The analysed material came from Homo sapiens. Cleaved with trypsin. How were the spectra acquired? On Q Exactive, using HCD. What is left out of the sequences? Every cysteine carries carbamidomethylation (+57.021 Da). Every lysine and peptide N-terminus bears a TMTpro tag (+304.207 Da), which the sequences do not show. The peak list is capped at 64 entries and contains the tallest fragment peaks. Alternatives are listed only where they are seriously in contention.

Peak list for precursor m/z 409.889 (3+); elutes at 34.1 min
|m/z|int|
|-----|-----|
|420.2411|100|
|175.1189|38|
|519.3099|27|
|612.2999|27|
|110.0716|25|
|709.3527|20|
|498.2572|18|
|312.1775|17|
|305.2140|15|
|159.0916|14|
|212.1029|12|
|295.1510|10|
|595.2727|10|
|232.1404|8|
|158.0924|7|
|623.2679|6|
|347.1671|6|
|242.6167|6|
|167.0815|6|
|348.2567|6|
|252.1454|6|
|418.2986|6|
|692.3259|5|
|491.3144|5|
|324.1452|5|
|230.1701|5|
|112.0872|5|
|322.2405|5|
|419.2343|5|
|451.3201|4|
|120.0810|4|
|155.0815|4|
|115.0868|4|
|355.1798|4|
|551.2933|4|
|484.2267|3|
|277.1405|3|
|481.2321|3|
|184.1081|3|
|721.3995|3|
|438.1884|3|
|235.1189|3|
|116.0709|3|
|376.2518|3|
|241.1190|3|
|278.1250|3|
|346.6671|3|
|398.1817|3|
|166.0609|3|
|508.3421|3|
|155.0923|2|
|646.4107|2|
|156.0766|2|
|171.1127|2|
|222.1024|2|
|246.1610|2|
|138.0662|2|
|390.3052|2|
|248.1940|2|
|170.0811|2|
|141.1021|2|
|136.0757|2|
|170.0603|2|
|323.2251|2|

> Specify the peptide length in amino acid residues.
Its length is 7 residues.

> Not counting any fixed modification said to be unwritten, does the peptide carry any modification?
Yes, the peptide is modified: deamidation on N1.

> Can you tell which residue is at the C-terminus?
Arginine [R].

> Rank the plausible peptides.
N[Deamidated]VPNWHR (confidence 0.99)

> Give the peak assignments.
420.2411: b1, 175.1189: y1, 519.3099: b2, 612.2999: y4, 110.0716: immonium H, 709.3527: y5, 498.2572: y3, 312.1775: y2, 305.2140: tag ion, 159.0916: immonium W, 212.1029: int PN, 295.1510: y2-NH3, 595.2727: y4-NH3, 158.0924: y1-NH3, 692.3259: y5-NH3, 491.3144: a2, 324.1452: int WH, 112.0872: immonium R-NH3, 355.1798: y5++, 481.2321: y3-NH3, 184.1081: int PN-CO, 438.1884: int NWH, 241.1190: y3-NH3++, 346.6671: y5-NH3++, 398.1817: int PNW

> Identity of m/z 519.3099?
The peak at m/z 519.3099 is b2: the first 2 residues (NV), charge 1+.